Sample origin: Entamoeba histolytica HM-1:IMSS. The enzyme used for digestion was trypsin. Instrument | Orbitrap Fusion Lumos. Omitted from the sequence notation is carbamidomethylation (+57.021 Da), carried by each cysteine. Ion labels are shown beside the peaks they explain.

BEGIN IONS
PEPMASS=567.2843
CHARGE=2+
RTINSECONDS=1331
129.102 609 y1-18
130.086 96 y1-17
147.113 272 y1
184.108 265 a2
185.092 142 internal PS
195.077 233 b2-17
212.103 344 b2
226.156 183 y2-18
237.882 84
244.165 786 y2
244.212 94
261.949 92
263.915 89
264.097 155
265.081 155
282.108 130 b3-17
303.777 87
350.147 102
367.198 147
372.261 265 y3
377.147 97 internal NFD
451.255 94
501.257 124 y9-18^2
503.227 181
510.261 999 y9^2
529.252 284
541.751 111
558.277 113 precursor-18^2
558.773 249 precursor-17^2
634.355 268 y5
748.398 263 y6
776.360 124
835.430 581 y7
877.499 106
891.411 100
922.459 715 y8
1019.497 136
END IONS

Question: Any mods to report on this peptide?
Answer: No modifications to list.

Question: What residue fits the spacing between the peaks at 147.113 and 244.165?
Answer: A residue mass of 97.053, that of proline (P), matches the observed gap of 97.052.

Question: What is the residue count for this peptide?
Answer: Length: 10 residues.

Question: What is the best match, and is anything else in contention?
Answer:
  NPSSNFDKPK: secure

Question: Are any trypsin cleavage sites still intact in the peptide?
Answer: None present.

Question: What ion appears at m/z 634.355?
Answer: The peak at m/z 634.355 comes from y5, that is, the last 5 residues (FDKPK), charge 1+.

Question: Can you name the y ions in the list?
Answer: y1, y2, y3, y5, y6, y7, y8 and y9.

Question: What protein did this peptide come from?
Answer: Uncharacterized protein (EHI_142210, C4LW65), residues 13 to 22.